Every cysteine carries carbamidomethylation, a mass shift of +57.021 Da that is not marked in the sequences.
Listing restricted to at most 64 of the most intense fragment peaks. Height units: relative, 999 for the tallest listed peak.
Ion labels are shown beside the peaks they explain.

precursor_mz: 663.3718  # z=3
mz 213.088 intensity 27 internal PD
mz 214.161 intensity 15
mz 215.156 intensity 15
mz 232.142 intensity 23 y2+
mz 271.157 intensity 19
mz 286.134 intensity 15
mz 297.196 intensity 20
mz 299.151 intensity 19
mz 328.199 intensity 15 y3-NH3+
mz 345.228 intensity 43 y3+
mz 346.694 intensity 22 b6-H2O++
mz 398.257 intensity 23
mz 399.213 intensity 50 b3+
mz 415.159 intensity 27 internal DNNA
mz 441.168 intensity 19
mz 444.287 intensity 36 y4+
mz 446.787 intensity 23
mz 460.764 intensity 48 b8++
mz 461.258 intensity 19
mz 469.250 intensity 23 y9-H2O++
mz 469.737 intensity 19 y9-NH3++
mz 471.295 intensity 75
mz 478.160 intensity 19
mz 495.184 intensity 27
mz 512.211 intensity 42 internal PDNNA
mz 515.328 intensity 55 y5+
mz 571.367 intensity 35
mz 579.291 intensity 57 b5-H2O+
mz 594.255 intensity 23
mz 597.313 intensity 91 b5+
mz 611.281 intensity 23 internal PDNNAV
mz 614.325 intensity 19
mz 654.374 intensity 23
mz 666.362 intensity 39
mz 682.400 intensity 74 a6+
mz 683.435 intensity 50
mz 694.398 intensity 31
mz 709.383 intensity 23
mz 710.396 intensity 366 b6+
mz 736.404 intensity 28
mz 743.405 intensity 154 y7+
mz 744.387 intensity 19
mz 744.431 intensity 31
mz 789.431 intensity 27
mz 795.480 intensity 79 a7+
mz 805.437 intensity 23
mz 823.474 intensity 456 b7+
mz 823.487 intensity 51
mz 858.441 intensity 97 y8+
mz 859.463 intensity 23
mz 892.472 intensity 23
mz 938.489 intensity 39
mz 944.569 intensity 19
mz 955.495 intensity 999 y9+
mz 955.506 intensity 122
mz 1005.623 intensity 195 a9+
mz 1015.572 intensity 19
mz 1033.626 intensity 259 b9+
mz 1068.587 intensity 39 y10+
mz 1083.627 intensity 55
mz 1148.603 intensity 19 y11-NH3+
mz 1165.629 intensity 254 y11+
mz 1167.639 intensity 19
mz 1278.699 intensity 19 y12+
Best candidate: NRQPTILPIPDNNAVIGR
Posterior probability: 0.99
Not ruled out: -
Mods: none; Monoisotopic mass: 1987.0963 Da; Error: -1.4 ppm; Explained intensity: 77%; Backbone bonds with an ion: 12 of 17; Observed mass: 1987.094 Da

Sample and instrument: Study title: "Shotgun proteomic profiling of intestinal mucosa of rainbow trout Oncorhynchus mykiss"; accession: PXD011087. In terms of species, the sample is from Oncorhynchus mykiss. Sample conditions: material: posterior intestinal mucosa; treatment: Yersinia ruckeri biotype 1 (CSF007-82) bath exposure; time: 3 days post exposure; extract: FASP tryptic digest. Proteolysis was carried out with trypsin. Which instrument? TripleTOF 5600.